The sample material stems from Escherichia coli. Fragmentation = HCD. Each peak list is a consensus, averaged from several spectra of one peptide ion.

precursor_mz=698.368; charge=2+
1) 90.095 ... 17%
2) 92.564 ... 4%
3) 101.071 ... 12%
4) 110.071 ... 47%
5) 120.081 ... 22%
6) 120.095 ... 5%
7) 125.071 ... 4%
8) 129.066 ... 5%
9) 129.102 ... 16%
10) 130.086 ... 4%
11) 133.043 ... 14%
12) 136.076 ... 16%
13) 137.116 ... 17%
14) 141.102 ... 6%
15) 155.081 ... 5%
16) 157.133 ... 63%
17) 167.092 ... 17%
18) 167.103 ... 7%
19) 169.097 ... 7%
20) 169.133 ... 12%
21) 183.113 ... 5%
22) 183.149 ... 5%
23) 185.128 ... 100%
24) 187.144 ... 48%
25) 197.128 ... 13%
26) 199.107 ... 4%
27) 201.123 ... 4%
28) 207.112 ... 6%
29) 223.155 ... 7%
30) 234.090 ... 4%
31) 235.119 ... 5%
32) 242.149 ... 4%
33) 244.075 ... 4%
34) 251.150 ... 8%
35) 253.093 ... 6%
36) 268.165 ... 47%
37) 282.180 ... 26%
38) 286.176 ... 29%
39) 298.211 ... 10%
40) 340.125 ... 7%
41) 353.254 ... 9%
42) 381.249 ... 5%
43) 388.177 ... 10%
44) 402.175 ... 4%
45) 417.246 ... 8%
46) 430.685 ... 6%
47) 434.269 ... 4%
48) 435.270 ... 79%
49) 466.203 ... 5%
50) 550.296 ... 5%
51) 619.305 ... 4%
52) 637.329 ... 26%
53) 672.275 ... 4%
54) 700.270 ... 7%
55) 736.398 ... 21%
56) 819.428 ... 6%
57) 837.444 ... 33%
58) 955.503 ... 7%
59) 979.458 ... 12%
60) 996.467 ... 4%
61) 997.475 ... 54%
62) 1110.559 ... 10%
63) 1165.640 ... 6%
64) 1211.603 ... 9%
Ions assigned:
- 185.128: b2
- 435.270: y3
- 157.133: a2
- 997.475: y8
- 268.165: b3-H2O
- 110.071: Imm-H
- 837.444: y7
- 286.176: b3
- 637.329: y5
- 736.398: y6
- 133.043: Imm-C(cam)
- 979.458: y8-H2O
- 298.211: y2
- 1110.559: y9
- 1211.603: b11
- 251.150: HI internal
- 223.155: HI-CO internal
- 340.125: SDH internal
- 253.093: DH internal
- 819.428: y7-H2O
- 381.249: b4-H2O
- 183.113: TV-H2O internal
- 550.296: y4
- 201.123: TV internal
Leading candidate: ALTIC[Carbamidomethyl]TVSDHIR[Label:13C(6)15N(4)] (0.99)
Modifications: carbamidomethylation on C5 and a heavy SILAC label on R12 | Molecular formula: C52[13C]6H100N14[15N]4O19S | Bonds covered: 10 of 11 | Protein's organism: Escherichia coli